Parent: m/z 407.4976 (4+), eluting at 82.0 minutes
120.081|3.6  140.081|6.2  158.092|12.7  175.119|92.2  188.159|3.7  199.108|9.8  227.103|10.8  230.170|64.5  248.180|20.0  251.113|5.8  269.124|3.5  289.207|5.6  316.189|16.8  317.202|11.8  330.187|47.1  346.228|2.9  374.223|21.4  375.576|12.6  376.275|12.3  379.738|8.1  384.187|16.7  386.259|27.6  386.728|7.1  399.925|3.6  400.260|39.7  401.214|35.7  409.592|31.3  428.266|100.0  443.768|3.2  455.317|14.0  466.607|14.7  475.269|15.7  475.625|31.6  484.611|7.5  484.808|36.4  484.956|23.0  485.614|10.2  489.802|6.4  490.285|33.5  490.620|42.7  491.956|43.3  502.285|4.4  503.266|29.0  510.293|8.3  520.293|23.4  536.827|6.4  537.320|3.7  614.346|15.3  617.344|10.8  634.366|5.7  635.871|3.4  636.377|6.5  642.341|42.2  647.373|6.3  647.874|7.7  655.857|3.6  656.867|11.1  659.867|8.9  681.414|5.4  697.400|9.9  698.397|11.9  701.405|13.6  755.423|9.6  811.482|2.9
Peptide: [+229.1629]-SGERLPK[+229.1629]PER (high)
Precursor error: -0.4 ppm
Backbone bonds with an ion: 8 of 9
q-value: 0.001
Protein match: Alpha-actinin-4 (ACTN4, O43707)
Residues: 92-101
Taxon: Homo sapiens
Precursor neutral mass: 1625.961 Da
Termini: one end was not made by the enzyme
Stretches of unproven order: P8-E9
Ions assigned:
- y(1), 175.119
- y(3), 401.214
- y(4)(2+), 379.738
- y(5)(2+), 428.266
- y(6)(2+), 484.808
- y(7)(3+), 375.576
- b(1), 317.202
- b(2), 374.223
- b(3), 503.266
- b(4)(2+), 330.187
- b(5)(2+), 386.728
- b(7)(3+), 409.592
- b(9)(3+), 484.956
- y(1)-17, 158.092
- y(3)-17, 384.187
- y(9)-17(2+), 647.373
- b(4)-17, 642.341
- b(5)-17, 755.423
- a(1), 289.207
- a(2), 346.228
- a(3), 475.269
- internal PE-28, 199.108
- internal PE, 227.103
- internal PK[+229.1629], 455.317
- internal PK[+229.1629]PE, 681.414
- whole tag, 230.170
- y(9)-17(2+) isotope, 647.874

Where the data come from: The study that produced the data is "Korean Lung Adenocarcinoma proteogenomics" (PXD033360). The sample under study is from Homo sapiens. The sample: material: lung tissue; clinical group: never-smoker lung adenocarcinoma without EGFR or ALK alteration; extract: tryptic peptides, high-pH reversed-phase fraction, global proteome; fraction: 16. Proteolysis: trypsin. Mass spectrometer Q Exactive, fragmentation HCD.